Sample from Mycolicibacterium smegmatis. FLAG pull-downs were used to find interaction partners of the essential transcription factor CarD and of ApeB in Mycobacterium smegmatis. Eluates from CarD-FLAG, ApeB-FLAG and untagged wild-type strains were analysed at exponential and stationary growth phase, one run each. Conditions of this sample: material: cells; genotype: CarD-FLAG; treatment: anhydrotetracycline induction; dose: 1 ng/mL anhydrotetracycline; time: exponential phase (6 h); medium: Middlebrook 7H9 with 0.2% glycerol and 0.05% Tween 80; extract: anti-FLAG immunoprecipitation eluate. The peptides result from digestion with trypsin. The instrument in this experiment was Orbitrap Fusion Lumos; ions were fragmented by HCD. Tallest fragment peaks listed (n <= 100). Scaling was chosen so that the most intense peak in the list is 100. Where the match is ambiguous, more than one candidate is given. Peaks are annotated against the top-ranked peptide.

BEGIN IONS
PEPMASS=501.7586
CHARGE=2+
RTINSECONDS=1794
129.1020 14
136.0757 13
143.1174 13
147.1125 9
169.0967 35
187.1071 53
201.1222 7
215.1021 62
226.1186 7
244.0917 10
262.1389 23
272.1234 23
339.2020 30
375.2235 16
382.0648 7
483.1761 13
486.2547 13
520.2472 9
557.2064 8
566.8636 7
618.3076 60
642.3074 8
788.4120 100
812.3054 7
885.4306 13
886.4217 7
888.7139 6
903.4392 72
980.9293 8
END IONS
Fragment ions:
mz,ion
147.11,y1
262.14,y2
375.22,y3
618.31,y5
788.41,y7
903.44,y8
215.10,b2
272.12,b3
129.10,y1-H2O
486.25,y4-NH3
885.43,y8-H2O
187.11,a2
244.09,internal-DQ
Best match: VN[Deamidated]GLDQLDK
Estimated confidence: high, 99%
Molecular formula: C42H71N11O17 | Theoretical neutral mass: 1001.5029 Da | Precursor mass error: -0.3 ppm | Share of listed intensity explained: 72% | Bonds covered: 7 of 8 | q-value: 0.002 | Source protein: UvrABC system protein A (uvrA, A0QYW4) | Location: 686-694